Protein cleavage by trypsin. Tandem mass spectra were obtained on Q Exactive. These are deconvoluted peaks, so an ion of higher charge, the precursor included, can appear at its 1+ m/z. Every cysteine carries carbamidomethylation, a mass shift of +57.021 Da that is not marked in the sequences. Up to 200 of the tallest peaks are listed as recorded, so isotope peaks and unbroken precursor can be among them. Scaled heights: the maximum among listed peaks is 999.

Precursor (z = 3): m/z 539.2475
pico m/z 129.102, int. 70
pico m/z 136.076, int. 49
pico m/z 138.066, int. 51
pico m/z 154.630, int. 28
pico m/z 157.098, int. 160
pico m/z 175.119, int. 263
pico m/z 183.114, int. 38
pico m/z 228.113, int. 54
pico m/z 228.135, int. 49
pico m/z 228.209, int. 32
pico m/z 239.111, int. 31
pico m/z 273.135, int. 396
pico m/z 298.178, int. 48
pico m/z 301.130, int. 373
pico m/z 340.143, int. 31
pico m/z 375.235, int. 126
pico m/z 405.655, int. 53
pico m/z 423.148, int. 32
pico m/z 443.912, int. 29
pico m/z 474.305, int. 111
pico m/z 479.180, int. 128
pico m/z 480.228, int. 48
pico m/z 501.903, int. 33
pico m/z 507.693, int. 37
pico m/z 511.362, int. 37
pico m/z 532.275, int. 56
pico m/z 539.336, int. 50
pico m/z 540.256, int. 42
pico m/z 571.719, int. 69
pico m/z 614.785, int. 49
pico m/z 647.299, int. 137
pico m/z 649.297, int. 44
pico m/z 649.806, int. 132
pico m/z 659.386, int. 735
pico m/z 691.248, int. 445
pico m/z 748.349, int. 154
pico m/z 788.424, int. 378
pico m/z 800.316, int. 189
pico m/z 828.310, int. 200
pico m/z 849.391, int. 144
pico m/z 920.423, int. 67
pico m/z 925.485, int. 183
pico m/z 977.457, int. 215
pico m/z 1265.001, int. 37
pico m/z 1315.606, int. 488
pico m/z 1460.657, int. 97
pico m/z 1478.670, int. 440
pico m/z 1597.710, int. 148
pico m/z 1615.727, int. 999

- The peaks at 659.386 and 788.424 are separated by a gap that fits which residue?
  Observed 129.038, residue mass 129.043, matched to glutamate (E).

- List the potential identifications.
  HYSGMDHEGQVSLR
Estimated confidence: 0.99

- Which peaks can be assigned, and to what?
  * 136.08 = immonium Y
* 175.12 = y1
* 228.14 = QV internal
* 273.14 = a2
* 301.13 = b2
* 375.24 = y3
* 405.66 = b7-H2O++
* 474.31 = y4
* 479.18 = b8++
* 507.69 = b9++
* 571.72 = b10++
* 614.79 = y11++
* 649.30 = y12-H2O++
* 659.39 = y6
* 691.25 = b6
* 788.42 = y7
* 800.32 = a7
* 828.31 = b7
* 925.49 = y8
* 1315.61 = y12
* 1460.66 = y13-H2O
* 1478.67 = y13
* 1615.73 = p

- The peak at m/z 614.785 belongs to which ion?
  It is y11++ at m/z 614.785: the last 11 residues (GMDHEGQVSLR), charge 2+.

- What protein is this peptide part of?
  Uncharacterized protein (NEMVEDRAFT_v1g243682, A7S917), residues 268 to 281.

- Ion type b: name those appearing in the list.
  b2, b6, b7, b8, b9 and b10.